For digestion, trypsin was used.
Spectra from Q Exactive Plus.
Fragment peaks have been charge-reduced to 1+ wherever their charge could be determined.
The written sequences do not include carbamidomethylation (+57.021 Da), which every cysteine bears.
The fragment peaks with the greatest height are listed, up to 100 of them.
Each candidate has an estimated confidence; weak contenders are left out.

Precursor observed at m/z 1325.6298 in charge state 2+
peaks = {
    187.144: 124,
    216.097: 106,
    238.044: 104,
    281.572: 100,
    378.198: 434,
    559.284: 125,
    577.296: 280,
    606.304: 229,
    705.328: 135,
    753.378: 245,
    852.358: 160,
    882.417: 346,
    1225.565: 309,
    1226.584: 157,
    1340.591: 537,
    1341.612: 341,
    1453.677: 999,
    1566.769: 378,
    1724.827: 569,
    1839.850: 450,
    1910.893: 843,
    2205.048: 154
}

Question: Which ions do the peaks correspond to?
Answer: 378.198 -> y(4), 606.304 -> y(6), 753.378 -> y(7), 882.417 -> y(8), 1225.565 -> y(11), 1340.591 -> y(12), 1453.677 -> y(13), 1566.769 -> y(14), 1724.827 -> y(16), 1839.850 -> y(17), 1910.893 -> y(18), 577.296 -> b(5), 559.284 -> b(5)-H2O, 187.144 -> a(2), 216.097 -> int TN

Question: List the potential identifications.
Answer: TITNFYADGTIIDSQQEFDLSGSK - very high, 99%

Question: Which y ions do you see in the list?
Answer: y4, y6, y7, y8, y11, y12, y13, y14, y16, y17 and y18.